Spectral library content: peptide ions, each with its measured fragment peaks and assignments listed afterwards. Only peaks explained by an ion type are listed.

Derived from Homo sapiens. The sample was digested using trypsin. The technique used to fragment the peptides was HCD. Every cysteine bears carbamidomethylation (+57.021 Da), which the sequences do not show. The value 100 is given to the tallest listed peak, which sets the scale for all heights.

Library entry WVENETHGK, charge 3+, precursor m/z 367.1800
195.088: 18% internal-HG
201.123: 58% internal-VE-CO
204.134: 44% y2+
221.625: 14% y4++
226.082: 17% internal-EN-H2O
229.118: 21% internal-VE
239.114: 18% internal-TH
244.093: 9% internal-EN
258.161: 42% a2+
277.139: 18% y5-H2O++
286.152: 8% b2+
323.183: 9% y3-H2O+
341.193: 59% y3+
343.166: 12% y6++
361.501: 44% p-NH3+++
398.683: 77% y7-H2O++
407.688: 17% y7++
442.241: 46% y4+
457.222: 26% y8++
482.200: 9% internal-NETH
512.213: 10% b4-NH3+
553.274: 22% y5-H2O+
571.284: 27% y5+
667.312: 10% y6-H2O+
668.299: 18% y6-NH3+
685.326: 100% y6+
796.358: 27% y7-H2O+
797.348: 23% y7-NH3+
814.368: 69% y7+
Assignment confidence: very high, 99%

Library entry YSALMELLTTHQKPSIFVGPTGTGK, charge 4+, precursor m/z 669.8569
104.053: 13% immonium M
110.072: 6% immonium H
120.081: 13% immonium F
129.102: 14% y1-H2O+
130.086: 5% y1-NH3+
136.076: 100% immonium Y
147.113: 8% y1+
157.133: 17% internal-AL-CO
159.076: 5% internal-SA
185.128: 11% internal-AL
204.134: 5% y2+
215.138: 5% internal-LT
217.136: 7% internal-LM-CO
223.107: 33% a2+
233.092: 30% b2-H2O+
245.132: 5% internal-LM
251.102: 15% b2+
256.129: 9% internal-GPT
261.090: 14% internal-ME
272.161: 10% internal-SAL
304.129: 21% b3-H2O+
322.139: 7% b3+
362.204: 5% y4+
374.173: 12% internal-LME
560.305: 12% y6+
599.315: 5% y7-H2O+
617.326: 38% y7+
700.382: 5% y14-NH3++
716.396: 16% y8+
748.068: 6% y21+++
777.426: 5% y15++
863.464: 15% y9+
878.477: 11% y17++
935.018: 11% y18++
991.561: 9% y19++
1056.082: 9% y20++
1121.604: 8% y21++
1160.630: 17% y12+
1288.725: 4% y13+
Assignment confidence: very high, 99%

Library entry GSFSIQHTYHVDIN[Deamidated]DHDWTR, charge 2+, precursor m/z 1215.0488
110.071: 8% immonium H
120.081: 11% immonium F
175.119: 17% y1+
274.120: 5% b3-H2O+
276.167: 7% y2+
361.148: 11% b4-H2O+
379.162: 6% b4+
462.245: 62% y3+
474.234: 5% b5-H2O+
577.271: 8% y4+
714.331: 100% y5+
729.370: 10% a7+
739.356: 6% b7-H2O+
757.363: 14% b7+
812.333: 3% y6-NH3+
829.357: 58% y6+
840.397: 9% b8-H2O+
858.407: 17% b8+
896.393: 4% y14-H2O++
905.392: 11% y14++
927.369: 5% y7-NH3+
944.381: 40% y7+
960.920: 8% y15-NH3++
1003.463: 12% b9-H2O+
1021.476: 9% b9+
1039.454: 4% y8-H2O+
1057.469: 44% y8+
1069.487: 5% y17++
1130.532: 5% a10+
1158.521: 16% b10+
1172.492: 22% y9+
1206.048: 25% p-H2O++
1206.542: 45% p-NH3++
1257.603: 13% b11+
1271.568: 15% y10+
1372.623: 26% b12+
1408.631: 22% y11+
1485.714: 10% b13+
1571.692: 14% y12+
1600.737: 15% b14+
1672.727: 10% y13+
1715.769: 12% b15+
1809.784: 8% y14+
Assignment confidence: very high, 99%